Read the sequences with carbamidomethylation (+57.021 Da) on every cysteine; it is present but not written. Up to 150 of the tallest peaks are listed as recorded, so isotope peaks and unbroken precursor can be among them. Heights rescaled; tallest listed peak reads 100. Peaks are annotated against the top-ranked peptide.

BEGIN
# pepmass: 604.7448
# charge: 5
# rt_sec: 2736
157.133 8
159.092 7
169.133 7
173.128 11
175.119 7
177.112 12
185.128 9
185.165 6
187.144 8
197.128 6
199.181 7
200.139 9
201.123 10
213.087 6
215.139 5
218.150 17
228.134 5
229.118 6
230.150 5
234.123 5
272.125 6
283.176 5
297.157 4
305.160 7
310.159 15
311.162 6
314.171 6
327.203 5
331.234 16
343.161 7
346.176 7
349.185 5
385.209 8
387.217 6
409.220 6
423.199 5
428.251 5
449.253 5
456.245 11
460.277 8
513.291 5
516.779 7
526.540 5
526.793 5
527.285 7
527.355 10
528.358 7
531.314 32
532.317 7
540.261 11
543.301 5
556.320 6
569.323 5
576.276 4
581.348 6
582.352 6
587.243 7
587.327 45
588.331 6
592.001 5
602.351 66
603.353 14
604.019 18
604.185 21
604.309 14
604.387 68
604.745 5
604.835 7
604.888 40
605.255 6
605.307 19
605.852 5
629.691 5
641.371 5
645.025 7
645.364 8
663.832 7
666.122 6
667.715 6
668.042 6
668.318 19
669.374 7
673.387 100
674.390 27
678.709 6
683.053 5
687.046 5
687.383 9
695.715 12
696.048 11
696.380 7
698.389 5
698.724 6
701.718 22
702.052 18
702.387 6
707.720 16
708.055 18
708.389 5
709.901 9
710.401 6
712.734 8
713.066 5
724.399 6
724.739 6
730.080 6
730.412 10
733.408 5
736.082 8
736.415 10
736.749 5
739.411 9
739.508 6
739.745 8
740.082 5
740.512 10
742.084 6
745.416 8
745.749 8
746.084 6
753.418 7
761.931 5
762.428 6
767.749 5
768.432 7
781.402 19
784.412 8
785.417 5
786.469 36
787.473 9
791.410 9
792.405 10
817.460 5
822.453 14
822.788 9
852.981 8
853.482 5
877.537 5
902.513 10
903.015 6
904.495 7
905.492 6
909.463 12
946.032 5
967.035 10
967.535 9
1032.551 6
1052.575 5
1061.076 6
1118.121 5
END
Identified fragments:
- y2, 218.150
- y3, 331.234
- y4, 460.277
- y5, 531.314
- y6, 602.351
- y7, 673.387
- y8, 786.469
- b3, 387.217
- b7, 784.412
- b8^2, 449.253
- b10^2, 556.320
- b12^2, 641.371
- b13^2, 709.901
- b14^2, 753.418
- b15^2, 817.460
- b16^2, 852.981
- b17^2, 902.513
- b18^2, 967.035
- b18^3, 645.025
- b19^3, 678.709
- b20^2, 1061.076
- b20^3, 707.720
- b21^3, 745.416
- y2-H2O, 200.139
- y2-NH3, 201.123
- y19-H2O^2, 946.032
- b4-NH3^2, 234.123
- precursor^5, 604.745
- LA-CO internal, 157.133
- LA internal, 185.128
- IT-CO internal, 187.144
- IT-H2O internal, 197.128
- IT internal, 215.139
- DI internal, 229.118
- AAE internal, 272.125
- PGK internal, 283.176
- AEL internal, 314.171
- LAAA internal, 327.203
- AAAE internal, 343.161
- AAEL internal, 385.209
- KAVE internal, 428.251
- y5 iso1, 532.317
- y6 iso1, 603.353
- b18^3 iso1, 645.364
- y7 iso1, 674.390
- b20^3 iso1, 708.055
- b20^3 iso2, 708.389
- b13^2 iso1, 710.401
- b21^3 iso1, 745.749
- b21^3 iso2, 746.084
- b7 iso1, 785.417
- y8 iso1, 787.473
- b16^2 iso1, 853.482
- b17^2 iso1, 903.015
- b18^2 iso1, 967.535
Top hit: VMRPGKDITLVAHSKAVETSLLAAAELAK 99%
Monoisotopic mass: 3018.6900 Da; Mass error: -0.8 ppm; Backbone bonds with an ion: 20 of 28

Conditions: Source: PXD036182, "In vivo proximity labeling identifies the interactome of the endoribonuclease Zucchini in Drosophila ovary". Derived from Drosophila melanogaster. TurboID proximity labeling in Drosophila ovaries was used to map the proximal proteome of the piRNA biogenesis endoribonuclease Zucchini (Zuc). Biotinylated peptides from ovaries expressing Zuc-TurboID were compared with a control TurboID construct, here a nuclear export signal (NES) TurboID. Conditions of this sample: material: ovary; genotype: transgenic Zucchini-TurboID; treatment: bait: Zucchini-TurboID; extract: streptavidin-enriched biotinylated peptides. Proteolytic enzyme: trypsin. For these measurements the instrument was Orbitrap Eclipse and fragmentation was done by HCD.